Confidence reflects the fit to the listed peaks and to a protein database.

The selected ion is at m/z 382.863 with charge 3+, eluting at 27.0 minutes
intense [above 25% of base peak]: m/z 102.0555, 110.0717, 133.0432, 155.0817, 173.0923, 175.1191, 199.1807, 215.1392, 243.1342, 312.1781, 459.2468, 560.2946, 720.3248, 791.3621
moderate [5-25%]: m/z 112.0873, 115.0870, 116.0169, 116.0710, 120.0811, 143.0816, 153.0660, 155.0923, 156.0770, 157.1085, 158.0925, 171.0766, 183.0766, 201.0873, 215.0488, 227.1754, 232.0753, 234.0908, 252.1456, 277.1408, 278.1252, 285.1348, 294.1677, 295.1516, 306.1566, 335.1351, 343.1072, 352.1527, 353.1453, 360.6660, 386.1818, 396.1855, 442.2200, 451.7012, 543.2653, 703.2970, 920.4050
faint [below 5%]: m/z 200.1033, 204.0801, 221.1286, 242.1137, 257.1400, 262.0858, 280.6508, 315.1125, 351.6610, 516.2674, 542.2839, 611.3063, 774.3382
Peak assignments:
  175.1191 y1
  312.1781 y2
  459.2468 y3
  560.2946 y4
  280.6508 y4^2
  720.3248 y5
  360.6660 y5^2
  791.3621 y6
  396.1855 y6^2
  920.4050 y7
  227.1754 b2
  157.1085 y1-H2O
  158.0925 y1-NH3
  294.1677 y2-H2O
  295.1516 y2-NH3
  442.2200 y3-NH3
  542.2839 y4-H2O
  543.2653 y4-NH3
  703.2970 y5-NH3
  351.6610 y5-H2O^2
  352.1527 y5-NH3^2
  774.3382 y6-NH3
  451.7012 y7-H2O^2
  199.1807 a2
  173.0923 int EA-CO
  183.0766 int EA-H2O
  201.0873 int EA
  204.0801 int AC(+57.02)-CO
  215.1392 int LE-CO
  232.0753 int AC(+57.02)
  234.0908 int C(+57.02)T-CO
  243.1342 int LE
  257.1400 int FH-CO
  262.0858 int C(+57.02)T
  285.1348 int FH
  386.1818 int TFH
  102.0555 E immonium
  110.0717 H immonium
  112.0873 R-NH3 immonium
  120.0811 F immonium
  133.0432 C(cam) immonium
Likeliest peptide: LLEAC(+57.02)TFHR
Confidence: 0.99
Formula: C50H79N15O14S | Calculated mass: 1145.5652 Da | Bond coverage: 7 of 8 | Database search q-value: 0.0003 | Measured neutral mass: 1145.567 Da

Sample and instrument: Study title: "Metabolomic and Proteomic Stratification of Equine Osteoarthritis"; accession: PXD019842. The sample was obtained from Equus caballus. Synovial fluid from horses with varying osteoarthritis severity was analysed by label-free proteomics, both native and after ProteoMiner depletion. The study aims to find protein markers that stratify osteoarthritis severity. Recorded for this sample: material: synovial fluid; extract: native (no depletion). Peptides were generated by digestion with trypsin. The mass spectrometer was Q Exactive.